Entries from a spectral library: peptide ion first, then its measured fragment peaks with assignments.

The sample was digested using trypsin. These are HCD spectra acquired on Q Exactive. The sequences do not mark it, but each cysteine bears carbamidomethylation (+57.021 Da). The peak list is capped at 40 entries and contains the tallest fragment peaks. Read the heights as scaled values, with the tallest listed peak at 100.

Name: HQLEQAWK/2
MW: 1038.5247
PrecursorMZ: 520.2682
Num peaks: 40
72.081 22
74.060 14
84.045 12 E-18 immonium
84.081 27 K-17 immonium
86.097 51 L/I immonium
101.071 12 Q immonium
110.071 100 H immonium
120.080 11
129.102 39 y1-18
130.086 18 y1-17
136.075 12
138.066 8
141.101 12
147.112 38 y1
155.092 16
159.091 39 W immonium
175.118 27
185.164 8
191.117 8
200.102 8 internal-QA
249.097 15 b2-17
266.124 32 b2
301.117 17
303.132 10
333.190 20 y2
404.227 9 y3
467.219 11
502.749 19
503.240 8
636.307 13 b5
707.344 28 b6
727.407 11
736.360 13
737.363 15
738.361 16
774.410 30 y6
828.450 7
885.440 9 y7-17
893.427 8 b7
902.469 20 y7
Estimated probability: 0.99

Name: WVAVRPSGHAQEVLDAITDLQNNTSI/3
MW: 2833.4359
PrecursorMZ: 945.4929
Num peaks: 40
219.134 14 y2
258.160 13 a2
461.244 13
595.315 13 b11^2
650.243 22
659.832 37 b12^2
673.322 20
675.340 17
676.327 16 y6
705.292 12
709.366 66 b13^2
765.910 30 b14^2
781.278 15
823.422 70 b15^2
839.425 18
845.443 11
858.940 100 b16^2
861.429 15
873.109 13
881.440 12
915.484 48 b17^2
928.469 12
936.468 13
957.005 11 b18-18^2
960.480 11
966.010 13 b18^2
988.474 11
1005.478 16 y9
1023.520 57 b19^2
1080.061 32 b20^2
1085.533 21
1123.069 13
1135.575 12 b21-17^2
1144.090 33 b21^2
1174.581 11
1201.104 17 b22^2
1201.623 20
1258.149 11
1258.633 18
1287.642 12
Estimated probability: 0.90

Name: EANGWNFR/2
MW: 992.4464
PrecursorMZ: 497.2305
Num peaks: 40
70.066 26
72.081 45
74.060 22
84.045 15 E-18 immonium
84.081 15
86.097 100
87.056 13 N immonium
88.040 9
101.071 10
102.055 15 a1
110.071 16
115.086 7
120.081 31 F immonium
129.102 22
136.075 36
143.117 12
147.112 9
155.081 20
157.133 9
159.091 9 W immonium
173.091 20 a2
173.128 12
175.118 28 y1
182.079 7
183.075 16 b2-18
187.143 10
199.179 7
201.086 11 b2
201.122 7
207.112 7
297.118 13 b3-18
322.186 22 y2
354.139 8 b4-18
419.201 7 y3-17
436.228 35 y3
495.194 12
622.307 15 y4
672.403 7
679.327 23 y5
793.367 20 y6
Estimated probability: 0.99

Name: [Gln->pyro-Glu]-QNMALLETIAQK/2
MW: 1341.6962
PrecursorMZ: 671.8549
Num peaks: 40
96.776 18
102.055 12 E immonium
104.053 14 M immonium
120.080 75
129.102 10 y1-18
130.086 8 y1-17
136.075 19
143.117 8
147.112 11 y1
157.133 8
159.091 8
169.097 8
175.118 26
177.101 9
205.097 8
275.169 12 y2
281.123 23
286.137 26
346.207 18 y3
357.120 80 b3
400.161 10 a4
428.158 100 b4
428.236 19
541.240 27 b5
560.341 18 y5
575.350 8
588.307 11
612.302 15
628.314 8
654.328 37 b6
655.311 64
687.383 10
689.379 49 y6
758.411 8
771.411 28
802.463 61 y7
855.465 43
915.549 28 y8
957.489 21
986.579 8 y9
Estimated probability: 0.99

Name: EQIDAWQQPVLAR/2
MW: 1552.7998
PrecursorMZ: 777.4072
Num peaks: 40
120.081 10
129.065 23
129.102 9
136.075 12
143.117 7
147.076 10
147.112 6
159.091 12 W immonium
175.118 31 y1
201.123 8 internal-ID-28
212.102 9
228.133 8
229.116 9 internal-ID
240.097 56 b2-18
241.080 9 b2-17
246.155 26 y2
258.107 67 b2
300.154 12 internal-IDA
325.185 16 internal-QPV
341.217 8
353.181 21 b3-18
359.238 19 y3
371.191 9 b3
468.207 43 b4-18
539.242 29 b5-18
555.359 100 y5
557.253 10 b5
666.392 7 y6-17
683.417 55 y6
725.322 13 b6-18
743.332 9 b6
794.450 13 y7-17
811.475 89 y7
816.449 7
915.527 7
997.554 77 y8
1068.590 39 y9
1101.552 12
1183.615 78 y10
1296.701 38 y11
Estimated probability: 0.99

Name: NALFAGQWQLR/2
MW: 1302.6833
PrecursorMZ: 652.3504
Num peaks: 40
102.055 28
120.080 86 F immonium
129.102 23
136.075 41
143.117 29
147.112 22
157.133 31 internal-AL-28
158.092 37 a2
173.128 13
175.118 39 y1
185.128 17 internal-AL
186.086 57 b2
197.128 42
201.122 15
215.138 56
225.122 15
233.164 61 internal-LF-28
243.132 13
261.159 38 internal-LF
271.175 13 a3
288.202 17 y2
299.170 76 b3
338.172 19
429.173 24
472.321 37
628.408 15
646.375 25
675.339 17
716.379 14
745.443 29
787.417 71 y6
847.413 15
855.445 15
858.450 78 y7
941.447 25
942.453 34
1005.521 100 y8
1040.519 19
1041.519 38
1118.603 22 y9
Estimated probability: 0.99